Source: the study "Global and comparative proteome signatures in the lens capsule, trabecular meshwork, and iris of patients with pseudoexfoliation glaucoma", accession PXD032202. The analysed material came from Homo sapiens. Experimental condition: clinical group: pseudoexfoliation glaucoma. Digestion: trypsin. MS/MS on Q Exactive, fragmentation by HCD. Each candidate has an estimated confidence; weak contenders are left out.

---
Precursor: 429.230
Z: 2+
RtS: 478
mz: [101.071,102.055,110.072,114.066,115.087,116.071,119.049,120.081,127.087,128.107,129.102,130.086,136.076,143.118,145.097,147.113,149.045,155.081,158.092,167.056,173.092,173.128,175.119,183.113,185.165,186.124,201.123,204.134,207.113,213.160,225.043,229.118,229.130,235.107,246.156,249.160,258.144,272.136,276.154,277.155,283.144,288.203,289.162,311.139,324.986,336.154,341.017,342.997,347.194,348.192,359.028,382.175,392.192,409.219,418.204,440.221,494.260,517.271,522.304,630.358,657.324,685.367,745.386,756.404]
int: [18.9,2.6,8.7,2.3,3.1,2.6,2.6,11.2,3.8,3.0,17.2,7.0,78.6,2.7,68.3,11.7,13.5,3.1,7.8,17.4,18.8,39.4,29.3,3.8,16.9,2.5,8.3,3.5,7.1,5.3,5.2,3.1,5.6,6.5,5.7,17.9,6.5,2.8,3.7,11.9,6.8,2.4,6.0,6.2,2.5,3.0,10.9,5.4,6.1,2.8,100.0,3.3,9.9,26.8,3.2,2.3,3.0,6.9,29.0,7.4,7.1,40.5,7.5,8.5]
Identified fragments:
| m/z | ion |
|---|---|
| 175.119 | y1 +R |
| 246.156 | y2 +A |
| 409.219 | y3 +Y |
| 522.304 | y4 +L |
| 685.367 | y5 +Y |
| 756.404 | y6 +A |
| 173.092 | b2 +TA |
| 336.154 | b3 +Y |
| 158.092 | y1-NH3 |
| 229.130 | y2-NH3 |
| 392.192 | y3-NH3 |
| 155.081 | b2-H2O |
| 145.097 | a2 |
| 207.113 | internal AY-CO |
| 235.107 | internal AY |
| 249.160 | internal YL-CO |
| 277.155 | internal YL |
| 348.192 | internal AYL |
| 440.221 | internal YLY |
| 136.076 | Imm-Y |
Call: TAYLYAR, high, 99%
Theoretical neutral mass: 856.4443 Da
Bond coverage: 6 of 6
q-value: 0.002
From protein: Opticin (OPTC, Q9UBM4)
Taxon: Homo sapiens
Residues whose order the peaks leave open: none